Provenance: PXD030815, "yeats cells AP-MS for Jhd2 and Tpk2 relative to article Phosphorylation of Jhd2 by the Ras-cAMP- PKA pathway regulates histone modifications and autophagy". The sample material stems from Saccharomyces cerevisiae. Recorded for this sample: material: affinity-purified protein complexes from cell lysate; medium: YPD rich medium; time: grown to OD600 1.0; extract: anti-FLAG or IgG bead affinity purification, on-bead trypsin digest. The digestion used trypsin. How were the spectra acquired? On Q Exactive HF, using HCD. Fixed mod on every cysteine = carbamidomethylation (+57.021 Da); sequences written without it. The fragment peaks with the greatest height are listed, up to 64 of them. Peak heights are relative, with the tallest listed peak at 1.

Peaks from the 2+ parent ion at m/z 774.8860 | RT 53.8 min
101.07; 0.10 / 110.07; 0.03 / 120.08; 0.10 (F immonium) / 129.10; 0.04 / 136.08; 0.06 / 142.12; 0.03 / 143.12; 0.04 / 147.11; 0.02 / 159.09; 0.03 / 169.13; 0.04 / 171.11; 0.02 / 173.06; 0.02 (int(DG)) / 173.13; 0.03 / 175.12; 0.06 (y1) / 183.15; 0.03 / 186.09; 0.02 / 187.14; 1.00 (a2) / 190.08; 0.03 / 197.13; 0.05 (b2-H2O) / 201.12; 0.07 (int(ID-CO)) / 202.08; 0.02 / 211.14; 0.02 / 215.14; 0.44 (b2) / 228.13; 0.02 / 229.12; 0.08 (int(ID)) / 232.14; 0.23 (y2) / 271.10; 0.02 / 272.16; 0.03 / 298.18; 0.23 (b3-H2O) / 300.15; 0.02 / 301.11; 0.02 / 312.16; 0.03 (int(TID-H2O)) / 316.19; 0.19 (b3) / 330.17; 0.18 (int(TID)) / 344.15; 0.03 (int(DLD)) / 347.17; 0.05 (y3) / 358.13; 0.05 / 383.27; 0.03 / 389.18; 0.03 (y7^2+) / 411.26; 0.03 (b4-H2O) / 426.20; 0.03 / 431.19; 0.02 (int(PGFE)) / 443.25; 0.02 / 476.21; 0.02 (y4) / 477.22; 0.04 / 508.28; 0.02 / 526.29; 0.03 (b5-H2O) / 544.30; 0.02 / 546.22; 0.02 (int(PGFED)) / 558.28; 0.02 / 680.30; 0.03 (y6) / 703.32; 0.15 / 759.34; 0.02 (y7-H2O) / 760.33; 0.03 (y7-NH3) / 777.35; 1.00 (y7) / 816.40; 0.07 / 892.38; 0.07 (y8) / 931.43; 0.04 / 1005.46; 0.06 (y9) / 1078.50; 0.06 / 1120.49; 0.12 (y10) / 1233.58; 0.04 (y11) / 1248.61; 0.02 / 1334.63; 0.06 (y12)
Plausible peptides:
1. TITIDLDPGFEDGR (confidence 0.90)
PTMs: none | Chemical formula: C67H105N17O25 | Share of listed intensity explained: 78% | Bonds covered: 11 of 13 | Precursor neutral mass: 1547.757 Da | Order not shown by the fragments: T1-I2, G9-F10